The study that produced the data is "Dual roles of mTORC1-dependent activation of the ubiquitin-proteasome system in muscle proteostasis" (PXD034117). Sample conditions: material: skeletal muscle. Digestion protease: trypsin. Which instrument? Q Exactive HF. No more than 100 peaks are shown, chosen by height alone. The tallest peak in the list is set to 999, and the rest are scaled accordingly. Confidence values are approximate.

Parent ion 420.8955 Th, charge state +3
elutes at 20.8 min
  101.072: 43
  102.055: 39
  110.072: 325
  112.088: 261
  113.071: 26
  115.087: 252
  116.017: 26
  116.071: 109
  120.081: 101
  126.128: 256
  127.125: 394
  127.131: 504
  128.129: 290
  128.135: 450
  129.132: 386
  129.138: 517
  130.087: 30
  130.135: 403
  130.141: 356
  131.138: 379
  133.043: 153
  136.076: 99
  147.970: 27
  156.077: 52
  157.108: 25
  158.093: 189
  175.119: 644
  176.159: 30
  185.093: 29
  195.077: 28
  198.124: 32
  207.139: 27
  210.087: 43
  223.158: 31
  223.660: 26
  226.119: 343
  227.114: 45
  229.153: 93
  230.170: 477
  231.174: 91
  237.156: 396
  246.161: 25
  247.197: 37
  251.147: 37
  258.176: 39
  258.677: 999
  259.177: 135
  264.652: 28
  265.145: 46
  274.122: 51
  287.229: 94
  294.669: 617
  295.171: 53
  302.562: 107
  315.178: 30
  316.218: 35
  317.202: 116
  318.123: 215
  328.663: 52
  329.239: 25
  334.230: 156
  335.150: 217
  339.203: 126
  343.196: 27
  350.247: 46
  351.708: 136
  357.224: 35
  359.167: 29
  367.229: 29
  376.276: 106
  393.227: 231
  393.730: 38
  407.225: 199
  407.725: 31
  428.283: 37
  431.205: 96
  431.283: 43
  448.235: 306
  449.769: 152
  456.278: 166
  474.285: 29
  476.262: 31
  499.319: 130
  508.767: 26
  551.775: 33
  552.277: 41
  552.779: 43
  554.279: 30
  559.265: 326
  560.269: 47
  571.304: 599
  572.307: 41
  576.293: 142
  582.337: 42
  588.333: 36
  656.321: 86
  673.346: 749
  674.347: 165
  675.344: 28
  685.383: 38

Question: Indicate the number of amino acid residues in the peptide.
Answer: Its length is 8 residues.

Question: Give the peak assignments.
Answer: 175.119 = y(1) +R, 335.150 = y(2) +C[Carbamidomethyl], 448.235 = y(3) +L, 576.293 = y(4) +Q, 673.346 = y(5) +P, 317.202 = b(1) +[TMT6plex]-S, 237.156 = b(2)²⁺ +R, 588.333 = b(3) +D, 294.669 = b(3)²⁺, 685.383 = b(4) +P, 343.196 = b(4)²⁺, 407.225 = b(5)²⁺ +Q, 157.108 = y(1)-H2O, 158.093 = y(1)-NH3, 318.123 = y(2)-NH3, 431.205 = y(3)-NH3, 559.265 = y(4)-NH3, 656.321 = y(5)-NH3, 328.663 = y(5)-NH3²⁺, 456.278 = b(2)-NH3, 571.304 = b(3)-NH3, 198.124 = internal PQ-CO, 226.119 = internal PQ, 274.122 = internal LC[Carbamidomethyl], 339.203 = internal PQL, 101.072 = imm. Q, 112.088 = imm. R-NH3, 133.043 = imm. C(cam), 230.170 = cleaved tag, 126.128 = tag reporter, 127.125 = tag reporter, 127.131 = tag reporter, 128.129 = tag reporter, 128.135 = tag reporter, 129.132 = tag reporter, 129.138 = tag reporter, 130.135 = tag reporter, 130.141 = tag reporter, 131.138 = tag reporter, 231.174 = cleaved tag iso1, 295.171 = b(3)²⁺ iso1, 407.725 = b(5)²⁺ iso1, 560.269 = y(4)-NH3 iso1, 572.307 = b(3)-NH3 iso1, 674.347 = y(5) iso1, 675.344 = y(5) iso2

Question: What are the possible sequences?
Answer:
  [TMT6plex]-SRDPQLC[Carbamidomethyl]R (very strong)